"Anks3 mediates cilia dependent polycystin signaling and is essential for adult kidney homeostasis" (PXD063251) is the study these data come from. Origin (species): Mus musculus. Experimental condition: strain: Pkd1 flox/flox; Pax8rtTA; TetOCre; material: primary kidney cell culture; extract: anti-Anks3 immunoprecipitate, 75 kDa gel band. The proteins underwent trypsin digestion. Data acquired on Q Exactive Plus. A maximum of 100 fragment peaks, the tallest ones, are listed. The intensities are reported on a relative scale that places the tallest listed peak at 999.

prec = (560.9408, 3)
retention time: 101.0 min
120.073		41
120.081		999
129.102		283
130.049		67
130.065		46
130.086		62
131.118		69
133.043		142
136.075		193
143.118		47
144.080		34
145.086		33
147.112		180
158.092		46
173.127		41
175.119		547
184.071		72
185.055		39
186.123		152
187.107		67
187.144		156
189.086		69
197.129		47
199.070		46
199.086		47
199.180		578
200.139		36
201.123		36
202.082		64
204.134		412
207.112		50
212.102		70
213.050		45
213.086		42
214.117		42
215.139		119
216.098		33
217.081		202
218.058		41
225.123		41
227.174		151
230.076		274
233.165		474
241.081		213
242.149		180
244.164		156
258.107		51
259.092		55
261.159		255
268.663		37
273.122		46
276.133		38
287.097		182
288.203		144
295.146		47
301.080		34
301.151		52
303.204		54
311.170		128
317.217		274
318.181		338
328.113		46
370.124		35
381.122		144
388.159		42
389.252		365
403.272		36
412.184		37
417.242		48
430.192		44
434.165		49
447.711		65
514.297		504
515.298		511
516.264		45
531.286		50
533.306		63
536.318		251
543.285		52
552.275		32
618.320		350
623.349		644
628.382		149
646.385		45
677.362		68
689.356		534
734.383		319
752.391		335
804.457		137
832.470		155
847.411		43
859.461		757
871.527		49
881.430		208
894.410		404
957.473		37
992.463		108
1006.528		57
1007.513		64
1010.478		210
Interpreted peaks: imm F (120.081), y(1)-17 (158.092), y(1) (175.119), a(3) (186.123), b(3) (214.117), y(4)(2+) (268.663), y(2) (288.203), b(4) (301.151), y(3) (389.252), b(5)-18 (412.184), b(5) (430.192), y(4) (536.318), y(5) (623.349), y(6)-18 (734.383), y(6) (752.391), y(7) (881.430), y(8)-18 (992.463), y(8) (1010.478)
Ranked matches:
  GGVSELQEEESFTLR (0.99)
Modified residues: none
Precursor mass error: +0.2 ppm
Intensity explained: 29%
Cleavages seen: 11 of 14
Source protein: LLGL scribble cell polarity complex component 2 (Llgl2, Q3TJ91)
Protein's organism: Mus musculus
Neutral mass: 1679.801 Da
Likely co-fragmented peptide: LFGLASAAVDR, charge 2, m/z 560.31; its peaks: b(2) (261.159), b(3) (318.181), y(5) (531.286), y(6) (618.320), y(7) (689.356), y(9) (859.461), y(10) (1006.528)